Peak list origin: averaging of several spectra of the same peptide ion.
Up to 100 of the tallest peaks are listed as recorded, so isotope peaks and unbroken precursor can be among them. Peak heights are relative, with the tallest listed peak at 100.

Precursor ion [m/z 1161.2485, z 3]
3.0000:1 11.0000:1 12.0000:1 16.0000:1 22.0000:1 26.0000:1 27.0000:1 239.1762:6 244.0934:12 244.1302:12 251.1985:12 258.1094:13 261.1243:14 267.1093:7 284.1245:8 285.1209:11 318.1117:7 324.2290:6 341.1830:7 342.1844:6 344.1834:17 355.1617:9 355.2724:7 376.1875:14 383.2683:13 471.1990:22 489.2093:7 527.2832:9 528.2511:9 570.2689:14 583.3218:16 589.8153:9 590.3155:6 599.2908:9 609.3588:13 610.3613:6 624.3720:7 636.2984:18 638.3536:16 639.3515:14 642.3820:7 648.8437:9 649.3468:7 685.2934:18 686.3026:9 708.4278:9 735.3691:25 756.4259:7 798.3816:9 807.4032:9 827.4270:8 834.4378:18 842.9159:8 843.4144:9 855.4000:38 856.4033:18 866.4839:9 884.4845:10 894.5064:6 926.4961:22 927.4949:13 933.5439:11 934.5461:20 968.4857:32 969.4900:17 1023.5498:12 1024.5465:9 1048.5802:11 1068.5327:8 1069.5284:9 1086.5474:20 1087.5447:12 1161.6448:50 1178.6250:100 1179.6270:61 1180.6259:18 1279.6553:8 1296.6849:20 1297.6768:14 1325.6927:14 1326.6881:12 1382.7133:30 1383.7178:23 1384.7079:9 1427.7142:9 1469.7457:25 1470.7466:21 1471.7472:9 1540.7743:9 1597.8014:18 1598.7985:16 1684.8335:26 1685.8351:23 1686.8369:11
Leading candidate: LAVVSTANQDSPLMGEAISGASGFPILGLDVWEH (prob. 0.99)
Calculated monoisotopic mass: 3480.7235 Da | Share of listed intensity explained: 70% | Stretches of unproven order: L1-V4, S5-A7, D10-S11, P12-L13, G15-A17, P25-I26, E33-H34
Interpreted peaks: 1178.6250 = y10, 1179.6270 = y10 isotope, 855.4000 = y7, 968.4857 = y8, 1382.7133 = y12, 1684.8335 = b17, 1469.7457 = y13, 735.3691 = y13++, 1685.8351 = b17 isotope, 1383.7178 = y12 isotope, 471.1990 = y3, 1470.7466 = y13 isotope, 1086.5474 = b11, 1296.6849 = b13, 1180.6259 = y10 2nd isotope, 685.2934 = y5, 856.4033 = y7 isotope, 1597.8014 = y15, 969.4900 = y8 isotope, 1598.7985 = y15 isotope, 1325.6927 = y11, 570.2689 = y4, 1297.6768 = b13 isotope, 609.3588 = int(PILGLD), 383.2683 = b4, 258.1094 = int(GEA), 1326.6881 = y11 isotope, 1087.5447 = b11 isotope, 244.0934 = int(QD), 285.1209 = y2, 1686.8369 = b17 2nd isotope, 884.4845 = b9, 1427.7142 = b14, 686.3026 = y5 isotope, 1069.5284 = b11-NH3, 798.3816 = y6, 1384.7079 = y12 2nd isotope, 589.8153 = y10++, 843.4144 = y16++ isotope, 1471.7472 = y13 2nd isotope, 599.2908 = int(PLMGEA), 528.2511 = int(PLMGE), 866.4839 = b9-H2O, 1540.7743 = y14, 1279.6553 = b13-NH3, 842.9159 = y16++, 1068.5327 = b11-H2O, 355.2724 = a4, 642.3820 = b7, 624.3720 = b7-H2O, 756.4259 = b8, 267.1093 = y2-H2O, 318.1117 = int(MGE), 342.1844 = int(PLM), 590.3155 = y10++ isotope, 610.3613 = int(PILGLD) isotope, 324.2290 = int(PIL)

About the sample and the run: The sample is from Escherichia coli. Ion dissociation was performed by HCD.